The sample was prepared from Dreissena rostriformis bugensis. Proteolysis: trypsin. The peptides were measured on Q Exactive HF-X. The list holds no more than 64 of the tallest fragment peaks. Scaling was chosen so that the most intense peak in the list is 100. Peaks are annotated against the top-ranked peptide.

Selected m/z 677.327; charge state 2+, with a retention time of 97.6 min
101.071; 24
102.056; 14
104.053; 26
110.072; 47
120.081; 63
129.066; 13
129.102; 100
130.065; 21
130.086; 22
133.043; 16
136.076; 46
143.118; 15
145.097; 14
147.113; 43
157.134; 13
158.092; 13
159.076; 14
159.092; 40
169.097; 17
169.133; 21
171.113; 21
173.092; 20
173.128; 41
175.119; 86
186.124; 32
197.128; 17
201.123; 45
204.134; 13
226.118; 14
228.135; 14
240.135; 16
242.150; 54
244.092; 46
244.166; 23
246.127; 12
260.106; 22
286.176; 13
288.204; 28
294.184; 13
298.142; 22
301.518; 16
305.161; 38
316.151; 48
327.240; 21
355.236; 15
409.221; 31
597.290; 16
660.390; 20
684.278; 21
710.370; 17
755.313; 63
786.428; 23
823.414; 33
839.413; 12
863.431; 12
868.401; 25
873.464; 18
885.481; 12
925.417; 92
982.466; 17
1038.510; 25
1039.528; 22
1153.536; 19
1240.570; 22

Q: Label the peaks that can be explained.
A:
- 175.119: y1 +R
- 409.221: y3 +FS
- 684.278: y5 +C[+57.0215]D
- 755.313: y6 +A
- 868.401: y7 +L
- 925.417: y8 +G
- 1038.510: y9 +L
- 1153.536: y10 +D
- 1240.570: y11 +S
- 201.123: b2 +IS
- 316.151: b3 +D
- 158.092: y1-NH3
- 298.142: b3-H2O
- 173.128: a2
- 242.150: int(GLA)
- 355.236: int(LGLA)
- 120.081: imm(F)
- 133.043: imm(C(cam))

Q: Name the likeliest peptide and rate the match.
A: ISDLGLAC[+57.0215]DFSR
Assignment confidence: confident
Runners-up: none in contention

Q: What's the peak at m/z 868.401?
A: At m/z 868.401 the ion is y7, which denotes the last 7 residues (LACDFSR), charge 1+.